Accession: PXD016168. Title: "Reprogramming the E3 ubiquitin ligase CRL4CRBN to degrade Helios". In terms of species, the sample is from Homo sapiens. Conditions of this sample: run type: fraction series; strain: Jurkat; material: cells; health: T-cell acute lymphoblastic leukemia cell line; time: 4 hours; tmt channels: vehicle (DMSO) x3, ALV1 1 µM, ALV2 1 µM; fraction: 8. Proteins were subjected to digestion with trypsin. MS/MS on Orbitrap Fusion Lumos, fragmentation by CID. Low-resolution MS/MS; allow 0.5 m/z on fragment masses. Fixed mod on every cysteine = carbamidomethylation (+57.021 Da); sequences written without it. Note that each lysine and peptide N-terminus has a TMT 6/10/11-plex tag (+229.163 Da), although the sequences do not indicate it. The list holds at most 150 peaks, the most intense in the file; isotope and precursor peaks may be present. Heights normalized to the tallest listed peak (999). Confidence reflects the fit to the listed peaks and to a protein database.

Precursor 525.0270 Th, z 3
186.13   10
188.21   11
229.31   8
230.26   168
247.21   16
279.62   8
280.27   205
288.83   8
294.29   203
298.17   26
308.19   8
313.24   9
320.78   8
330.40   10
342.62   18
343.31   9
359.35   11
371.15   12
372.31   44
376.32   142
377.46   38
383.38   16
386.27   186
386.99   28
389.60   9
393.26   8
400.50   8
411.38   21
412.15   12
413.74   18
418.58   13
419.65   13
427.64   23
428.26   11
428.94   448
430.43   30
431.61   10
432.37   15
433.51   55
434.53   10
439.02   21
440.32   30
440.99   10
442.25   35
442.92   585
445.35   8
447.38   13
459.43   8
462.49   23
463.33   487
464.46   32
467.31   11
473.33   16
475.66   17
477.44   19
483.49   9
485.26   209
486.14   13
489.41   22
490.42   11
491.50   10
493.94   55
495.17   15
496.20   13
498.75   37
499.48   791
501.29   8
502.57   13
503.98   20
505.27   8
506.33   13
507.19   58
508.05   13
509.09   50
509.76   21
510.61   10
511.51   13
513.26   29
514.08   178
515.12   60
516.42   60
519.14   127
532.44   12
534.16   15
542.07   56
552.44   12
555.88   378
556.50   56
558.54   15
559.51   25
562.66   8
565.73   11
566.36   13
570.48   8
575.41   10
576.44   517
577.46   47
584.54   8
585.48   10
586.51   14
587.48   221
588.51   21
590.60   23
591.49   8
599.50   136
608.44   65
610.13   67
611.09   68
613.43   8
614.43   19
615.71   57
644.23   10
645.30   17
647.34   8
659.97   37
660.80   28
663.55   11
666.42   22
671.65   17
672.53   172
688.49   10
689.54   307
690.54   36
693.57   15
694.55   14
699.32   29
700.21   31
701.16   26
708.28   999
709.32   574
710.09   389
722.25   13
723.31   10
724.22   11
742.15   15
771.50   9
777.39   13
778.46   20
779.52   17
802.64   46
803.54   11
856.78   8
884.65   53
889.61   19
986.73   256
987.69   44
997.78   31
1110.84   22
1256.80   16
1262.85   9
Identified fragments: [(376.32, "y1 +K"), (463.33, "y2 +S"), (576.44, "y3 +L"), (689.54, "y4 +I"), (802.64, "y5 +I"), (986.73, "y7 +PS"), (493.94, "y7 2+"), (587.48, "b1 +K"), (294.29, "b1 2+"), (386.27, "b3 2+ +PS"), (884.65, "b4 +I"), (442.92, "b4 2+"), (997.78, "b5 +I"), (499.48, "b5 2+"), (1110.84, "b6 +L"), (555.88, "b6 2+"), (599.50, "b7 2+ +S"), (672.53, "y4-NH3"), (666.42, "b2-H2O"), (485.26, "y7-H2O 2+ or y7-NH3 2+"), (519.14, "p-H2O 3+"), (377.46, "y1 isotope"), (464.46, "y2 isotope"), (577.46, "y3 isotope"), (588.51, "b1 isotope"), (690.54, "y4 isotope"), (803.54, "y5 isotope"), (987.69, "y7 isotope")]
Best hit: KPSIILSK
Reliability: 99%
Chemical formula: C65[13C]12H136N13[15N]3O17; Precursor mass error: +0.6 ppm; Share of listed intensity explained: 50%; Protein match: mRNA-decapping enzyme 1A (DCP1A, Q9NPI6); Organism: Homo sapiens; Precursor neutral mass: 1572.059 Da; Order not fixed by the main ion series: P2-S3